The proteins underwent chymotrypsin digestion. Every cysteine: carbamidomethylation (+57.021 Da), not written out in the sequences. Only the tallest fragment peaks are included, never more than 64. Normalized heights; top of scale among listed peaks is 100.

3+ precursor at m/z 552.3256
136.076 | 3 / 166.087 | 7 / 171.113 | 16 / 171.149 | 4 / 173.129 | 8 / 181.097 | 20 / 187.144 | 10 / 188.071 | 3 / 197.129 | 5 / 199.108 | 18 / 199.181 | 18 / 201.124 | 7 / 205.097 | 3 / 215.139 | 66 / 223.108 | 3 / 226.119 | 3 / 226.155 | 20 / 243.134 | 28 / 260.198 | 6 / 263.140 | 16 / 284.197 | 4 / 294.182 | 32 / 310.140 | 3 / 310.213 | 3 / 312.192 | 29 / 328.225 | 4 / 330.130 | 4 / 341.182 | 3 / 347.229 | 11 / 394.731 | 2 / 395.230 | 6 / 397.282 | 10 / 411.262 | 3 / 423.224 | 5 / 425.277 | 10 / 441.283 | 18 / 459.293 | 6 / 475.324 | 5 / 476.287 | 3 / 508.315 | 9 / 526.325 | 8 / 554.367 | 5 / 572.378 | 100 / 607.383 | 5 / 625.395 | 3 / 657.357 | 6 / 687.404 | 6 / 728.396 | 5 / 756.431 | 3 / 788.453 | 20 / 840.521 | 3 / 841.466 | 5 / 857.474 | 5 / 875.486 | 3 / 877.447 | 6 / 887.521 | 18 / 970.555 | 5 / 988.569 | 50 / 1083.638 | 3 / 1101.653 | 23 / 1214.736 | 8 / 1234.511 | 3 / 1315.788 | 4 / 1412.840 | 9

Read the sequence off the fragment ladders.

Neutral precursor mass: 1653.955 Da, from m/z 552.3256 at charge 3+.

We read the y series from the C-terminus, starting from water plus a proton (19.018):
y2 260.198: +241.180 = a gap that fits K + L/I (order open)
y3 347.229: +87.031 = S
y4 475.324: +128.095 = K
y5 572.378: +97.054 = P
y6 687.404: +115.026 = D
y7 788.453: +101.049 = T
y8 887.521: +99.068 = V
y9 988.569: +101.048 = T
y10 1101.653: +113.084 = L/I
y11 1214.736: +113.083 = L/I
y12 1315.788: +101.052 = T
y13 1412.840: +97.052 = P
Subtracting the last y ion from MH+: 242.12 = a gap that fits E + L/I, or K + N (order open)

That gives [gap 242.12]PTLLTVTDPKS[gap 241.180]; these steps do not settle the rest. I and L are not distinguished.

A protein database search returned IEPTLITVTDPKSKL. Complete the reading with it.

IE weighs 242.127, for the gap of 242.12.
KL weighs 241.179, for the gap of 241.180.
Total: 1653.955 Da calculated, 1653.955 Da from the precursor.

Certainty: near certain
What each peak is:
ion	m/z
int(PT-CO)	171.113
int(TV-CO)	173.129
int(PT-H2O)	181.097
int(PT)	199.108
int(TV)	201.124
a2	215.139
int(PK)	226.155
b2	243.134
y2	260.198
int(TLI-H2O)	310.213
a3	312.192
int(TLI)	328.225
int(DPK)	341.182
y3	347.229
y7++	394.731
b4-H2O	423.224
int(PTLI)	425.277
int(PKSK)	441.283
y4	475.324
int(PTLIT)	526.325
y5-H2O	554.367
y5	572.378
int(PTLITV)	625.395
y6	687.404
y7	788.453
y8	887.521
y9-H2O	970.555
y9	988.569
y10-H2O	1083.638
y10	1101.653
y11	1214.736
y12	1315.788
y13	1412.840